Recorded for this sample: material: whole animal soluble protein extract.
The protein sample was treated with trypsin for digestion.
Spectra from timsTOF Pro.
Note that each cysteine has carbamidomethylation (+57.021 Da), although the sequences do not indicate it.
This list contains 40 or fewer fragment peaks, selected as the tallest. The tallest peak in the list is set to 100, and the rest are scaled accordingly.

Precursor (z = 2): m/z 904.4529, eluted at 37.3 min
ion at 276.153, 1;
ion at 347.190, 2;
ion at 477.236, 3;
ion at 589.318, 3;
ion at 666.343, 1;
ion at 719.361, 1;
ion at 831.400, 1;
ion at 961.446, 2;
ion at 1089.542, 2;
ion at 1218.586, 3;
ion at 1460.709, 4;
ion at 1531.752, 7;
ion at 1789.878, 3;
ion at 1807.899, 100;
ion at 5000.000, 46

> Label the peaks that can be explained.
276.153 (y2 +EK), 347.190 (y3 +A), 589.318 (y5 +IE), 961.446 (y8 +ENE), 1089.542 (y9 +K), 1218.586 (y10 +E), 666.343 (y11++ +I), 1460.709 (y12 +E), 1531.752 (y13 +A), 477.236 (b4), 719.361 (b6 +IE), 831.400 (b14++), 1807.899 (p)

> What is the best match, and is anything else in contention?
YIAEIEKENEIEAEK
Match probability: 99%
Next best: none in contention